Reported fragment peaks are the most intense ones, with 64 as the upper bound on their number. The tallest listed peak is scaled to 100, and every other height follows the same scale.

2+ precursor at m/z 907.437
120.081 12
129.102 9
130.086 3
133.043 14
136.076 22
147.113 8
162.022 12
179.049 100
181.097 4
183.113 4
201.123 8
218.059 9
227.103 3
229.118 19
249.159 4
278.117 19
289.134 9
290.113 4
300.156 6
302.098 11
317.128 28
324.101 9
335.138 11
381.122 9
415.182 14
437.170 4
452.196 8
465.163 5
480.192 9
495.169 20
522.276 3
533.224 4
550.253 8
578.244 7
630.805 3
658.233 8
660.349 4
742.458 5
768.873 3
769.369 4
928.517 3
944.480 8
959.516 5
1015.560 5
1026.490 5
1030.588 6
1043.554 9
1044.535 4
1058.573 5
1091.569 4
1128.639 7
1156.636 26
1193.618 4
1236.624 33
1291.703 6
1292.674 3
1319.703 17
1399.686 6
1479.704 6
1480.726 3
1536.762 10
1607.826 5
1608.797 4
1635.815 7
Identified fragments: 133.043 imm. C(cam) | 136.076 imm. Y | 179.049 y1+ | 201.123 a2+ | 218.059 internal-C[+57.0215]G | 229.118 b2+ | 278.117 y2+ | 300.156 b3+ | 302.098 internal-DAD | 317.128 y3-H2O+ | 324.101 internal-YC[+57.0215] | 335.138 y3+ | 381.122 internal-YC[+57.0215]G | 415.182 b4+ | 465.163 internal-DADY | 480.192 internal-YC[+57.0215]GV | 495.169 y4+ | 522.276 b9++ | 550.253 a5+ | 578.244 b5+ | 658.233 y5+ | 660.349 b11++ | 742.458 internal-PLRVLY | 768.873 b13++ | 769.369 b13++ isotope | 944.480 b8+ | 1015.560 a9+ | 1026.490 y8+ | 1043.554 b9+ | 1128.639 a10+ | 1156.636 b10+ | 1236.624 y10+ | 1291.703 a11+ | 1319.703 b11+ | 1399.686 y11+ | 1536.762 b13+ | 1607.826 a14+ | 1635.815 b14+
Putative IDs:
  LDADYPLRVLYC[+57.0215]GVC[+57.0215] (99%)
PTMs: carbamidomethylation on C12 and carbamidomethylation on C15 | Chemical formula: C80H124N20O24S2 | Theoretical neutral mass: 1812.8539 Da | Explained intensity: 78% | Bond coverage: 12 of 14 | Protein match: Density-regulated protein (DENR, O43583) | Taxon: Homo sapiens

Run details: The sample originates from Homo sapiens. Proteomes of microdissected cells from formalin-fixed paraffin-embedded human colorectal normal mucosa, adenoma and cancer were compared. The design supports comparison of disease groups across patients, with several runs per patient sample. Fragmentation by HCD.